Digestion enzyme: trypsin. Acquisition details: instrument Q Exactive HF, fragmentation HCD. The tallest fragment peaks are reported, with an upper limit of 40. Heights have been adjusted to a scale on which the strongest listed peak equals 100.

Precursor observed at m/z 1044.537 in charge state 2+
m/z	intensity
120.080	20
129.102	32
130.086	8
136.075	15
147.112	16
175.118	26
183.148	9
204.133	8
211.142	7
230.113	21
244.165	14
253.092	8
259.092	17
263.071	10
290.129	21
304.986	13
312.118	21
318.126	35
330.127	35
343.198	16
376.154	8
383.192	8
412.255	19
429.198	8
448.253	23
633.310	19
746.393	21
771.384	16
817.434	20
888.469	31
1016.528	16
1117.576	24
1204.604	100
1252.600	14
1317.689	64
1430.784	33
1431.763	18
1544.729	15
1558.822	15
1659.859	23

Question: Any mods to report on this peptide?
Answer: No, nothing to report.

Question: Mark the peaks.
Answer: y1 = 175.118 | int(TQ) = 230.113 | b2 = 259.092 | b3-H2O = 312.118 | b3 = 330.127 | int(TQL) = 343.198 | b4 = 429.198 | y5 = 633.310 | y6 = 746.393 | b7 = 771.384 | y7 = 817.434 | y8 = 888.469 | y9 = 1016.528 | y10 = 1117.576 | y11 = 1204.604 | y12 = 1317.689 | y13 = 1430.784 | y14 = 1558.822 | y15 = 1659.859

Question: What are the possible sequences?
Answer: EEAVTQLISTQAALQQAMR, very high, 99%

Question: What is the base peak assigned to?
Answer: Identity of m/z 1204.604: y11 - the last 11 residues (STQAALQQAMR), charge 1+.

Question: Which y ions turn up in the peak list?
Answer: y1, y5, y6, y7, y8, y9, y10, y11, y12, y13, y14 and y15.

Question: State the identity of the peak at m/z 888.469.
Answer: That's y8 at m/z 888.469, in other words the last 8 residues (AALQQAMR), charge 1+.